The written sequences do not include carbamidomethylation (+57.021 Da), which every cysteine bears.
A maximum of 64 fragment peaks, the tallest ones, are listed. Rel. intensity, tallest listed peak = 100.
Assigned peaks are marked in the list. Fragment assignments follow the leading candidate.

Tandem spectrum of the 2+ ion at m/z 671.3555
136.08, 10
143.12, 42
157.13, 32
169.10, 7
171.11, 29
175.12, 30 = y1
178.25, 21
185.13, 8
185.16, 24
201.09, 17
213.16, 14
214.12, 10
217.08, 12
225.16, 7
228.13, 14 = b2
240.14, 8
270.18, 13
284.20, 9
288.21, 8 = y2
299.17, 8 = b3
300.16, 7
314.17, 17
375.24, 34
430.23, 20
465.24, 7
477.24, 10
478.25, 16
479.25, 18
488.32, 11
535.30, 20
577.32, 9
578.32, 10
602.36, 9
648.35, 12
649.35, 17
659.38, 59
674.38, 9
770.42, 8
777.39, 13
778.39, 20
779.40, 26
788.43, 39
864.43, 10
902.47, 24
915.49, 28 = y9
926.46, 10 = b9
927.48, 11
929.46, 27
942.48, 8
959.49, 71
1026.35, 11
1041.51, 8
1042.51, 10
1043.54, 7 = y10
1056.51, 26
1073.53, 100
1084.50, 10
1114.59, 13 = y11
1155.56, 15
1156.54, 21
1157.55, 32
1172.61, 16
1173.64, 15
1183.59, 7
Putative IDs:
1. INAQGEDVVAGIR, leaning
Precursor neutral mass: 1340.696 Da

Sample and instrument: The biological source of the sample is Moorella thermoacetica ATCC 39073. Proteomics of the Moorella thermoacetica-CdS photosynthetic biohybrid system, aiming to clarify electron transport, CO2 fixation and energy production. Experimental condition: strain: ATCC 39073. Enzyme used for proteolysis: trypsin. Note that the data were acquired on Orbitrap Fusion Lumos with HCD fragmentation.